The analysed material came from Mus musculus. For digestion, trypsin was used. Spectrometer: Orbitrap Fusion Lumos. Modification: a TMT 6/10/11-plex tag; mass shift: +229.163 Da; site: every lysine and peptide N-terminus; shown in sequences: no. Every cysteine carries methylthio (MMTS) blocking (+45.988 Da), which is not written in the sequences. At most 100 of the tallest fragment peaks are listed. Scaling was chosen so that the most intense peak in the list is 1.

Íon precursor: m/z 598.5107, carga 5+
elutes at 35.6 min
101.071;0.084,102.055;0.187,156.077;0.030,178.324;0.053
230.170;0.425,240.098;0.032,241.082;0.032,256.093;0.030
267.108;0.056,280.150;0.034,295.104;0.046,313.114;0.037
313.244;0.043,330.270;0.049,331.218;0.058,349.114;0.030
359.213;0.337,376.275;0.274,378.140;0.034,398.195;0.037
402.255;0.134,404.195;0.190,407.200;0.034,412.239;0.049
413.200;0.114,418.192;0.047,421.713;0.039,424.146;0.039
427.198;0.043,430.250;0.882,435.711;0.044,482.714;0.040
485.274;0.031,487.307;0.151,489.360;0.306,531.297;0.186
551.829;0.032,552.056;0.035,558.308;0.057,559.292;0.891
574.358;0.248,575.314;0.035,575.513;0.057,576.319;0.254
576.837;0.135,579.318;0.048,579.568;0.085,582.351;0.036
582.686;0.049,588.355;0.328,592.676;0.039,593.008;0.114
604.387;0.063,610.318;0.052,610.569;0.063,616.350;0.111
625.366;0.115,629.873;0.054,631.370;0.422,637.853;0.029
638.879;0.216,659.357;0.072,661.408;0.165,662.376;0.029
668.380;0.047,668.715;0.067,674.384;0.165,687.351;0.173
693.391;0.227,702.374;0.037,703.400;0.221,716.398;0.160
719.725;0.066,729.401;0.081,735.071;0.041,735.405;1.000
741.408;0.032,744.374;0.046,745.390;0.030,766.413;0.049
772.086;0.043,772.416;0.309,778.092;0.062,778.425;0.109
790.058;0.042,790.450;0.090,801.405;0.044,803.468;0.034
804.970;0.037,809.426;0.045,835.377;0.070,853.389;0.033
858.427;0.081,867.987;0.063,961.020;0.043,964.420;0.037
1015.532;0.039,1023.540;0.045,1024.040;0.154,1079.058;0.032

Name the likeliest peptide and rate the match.
EAEQGS(ph)GEEKEEKEGDLK, probability 99%

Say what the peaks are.
imm. Q (101.07), imm. E (102.06), whole tag (230.17), a1+ (331.22), b1+ (359.21), y1+ (376.28), a2+ (402.26), b2-H2O+ (412.24), b2+ (430.25), internal-EK (487.31), y2+ (489.36), a3+ (531.30), b3+ (559.29), y6++ (574.36), y9+++ (588.36), y3+ (604.39), internal-EEK (616.35), y7-H2O++ (629.87), y10+++ (631.37), y7++ (638.88), a4+ (659.36), y4+ (661.41), y11+++ (674.38), b4+ (687.35), y12+++ (693.39), y8++ (703.40), b5+ (744.37), internal-EEKE (745.39), y5+ (790.45)

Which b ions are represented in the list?
b1, b2, b3, b4 and b5.

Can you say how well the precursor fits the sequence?
theoretical_mz=598.5102; error=+0.8 ppm.